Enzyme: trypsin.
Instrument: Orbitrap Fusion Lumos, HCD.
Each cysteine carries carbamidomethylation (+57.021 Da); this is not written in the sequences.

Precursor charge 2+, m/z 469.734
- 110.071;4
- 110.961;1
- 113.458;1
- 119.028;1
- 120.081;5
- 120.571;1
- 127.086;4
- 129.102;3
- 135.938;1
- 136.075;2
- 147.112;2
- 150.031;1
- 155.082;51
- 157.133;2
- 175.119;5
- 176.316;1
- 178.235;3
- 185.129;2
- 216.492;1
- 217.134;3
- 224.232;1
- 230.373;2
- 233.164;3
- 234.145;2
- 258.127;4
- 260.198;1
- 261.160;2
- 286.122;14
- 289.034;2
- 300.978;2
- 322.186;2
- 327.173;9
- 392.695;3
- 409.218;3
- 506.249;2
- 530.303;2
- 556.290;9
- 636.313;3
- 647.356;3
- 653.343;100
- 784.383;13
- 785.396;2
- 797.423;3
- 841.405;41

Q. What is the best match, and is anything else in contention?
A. PGMPFSFR
Assignment confidence: 0.99

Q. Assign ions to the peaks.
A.
175.119 y1
322.186 y2
409.218 y3
556.290 y4
653.343 y5
327.173 y5^2+
784.383 y6
392.695 y6^2+
841.405 y7
155.082 b2
286.122 b3
636.313 y5-NH3
127.086 a2
258.127 a3
120.081 Imm-F

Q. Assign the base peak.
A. m/z 653.343 = y5; the last 5 residues (PFSFR), charge 1+.

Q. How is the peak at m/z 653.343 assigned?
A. m/z 653.343 represents y5, namely the last 5 residues (PFSFR), charge 1+.

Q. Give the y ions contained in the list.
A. y1, y2, y3, y4, y5, y6 and y7.

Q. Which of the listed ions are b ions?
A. b2 and b3.